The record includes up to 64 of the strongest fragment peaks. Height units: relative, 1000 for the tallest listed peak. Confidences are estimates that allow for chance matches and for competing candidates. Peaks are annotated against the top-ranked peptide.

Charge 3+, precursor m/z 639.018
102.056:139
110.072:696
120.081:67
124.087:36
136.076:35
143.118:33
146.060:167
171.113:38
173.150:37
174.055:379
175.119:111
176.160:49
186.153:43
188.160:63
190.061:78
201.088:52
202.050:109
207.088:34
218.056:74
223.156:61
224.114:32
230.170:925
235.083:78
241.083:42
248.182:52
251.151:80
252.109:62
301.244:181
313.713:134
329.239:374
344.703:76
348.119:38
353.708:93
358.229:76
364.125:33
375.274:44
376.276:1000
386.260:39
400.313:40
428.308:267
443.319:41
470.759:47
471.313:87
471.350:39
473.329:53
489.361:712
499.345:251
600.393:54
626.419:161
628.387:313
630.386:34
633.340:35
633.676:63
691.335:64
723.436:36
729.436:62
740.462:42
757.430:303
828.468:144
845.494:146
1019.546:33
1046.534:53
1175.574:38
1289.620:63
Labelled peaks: 102.056 is E immonium; 110.072 is H immonium; 143.118 is int VA-CO; 171.113 is int VA; 201.088 is int AE; 223.156 is int HL-CO; 224.114 is int NH-CO; 230.170 is tag ion; 251.151 is int HL; 252.109 is int NH; 301.244 is a1+; 313.713 is y3++; 329.239 is b1+; 348.119 is int W(diox)E; 376.276 is y1+; 400.313 is a2+; 428.308 is b2+; 471.350 is a3+; 489.361 is y2+; 499.345 is b3+; 600.393 is a4+; 626.419 is y3+; 628.387 is b4+; 633.340 is prec-NH3+++; 633.676 is prec-NH3+++ 13C; 723.436 is y4-NH3+; 729.436 is a5+; 740.462 is y4+; 757.430 is b5+; 828.468 is b6+; 1046.534 is b7+; 1175.574 is b8+; 1289.620 is b9+
Plausible peptides:
1) (tmt)-VVAEEAW(diox)ENHLK(tmt) | 0.90
Elemental formula: C80[13C]8H137N19[15N]2O26 | Matched intensity: 74% | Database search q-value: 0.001 | Source protein: Ubiquitin carboxyl-terminal hydrolase 15 (Usp15, Q8R5H1) | Neutral mass: 1914.032 Da | Order not shown by the fragments: none

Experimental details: Biological source: Mus musculus. Experimental condition: strain: C57BL/6 background; material: tibialis anterior muscle; health: mixed: healthy and Duchenne muscular dystrophy models; time: 16 weeks of age; multiplexed genotypes: wild type, mdx, mdx52 (3 mice each); fraction: IEF fraction 70. Proteins were subjected to digestion with trypsin. Setup: Q Exactive, HCD.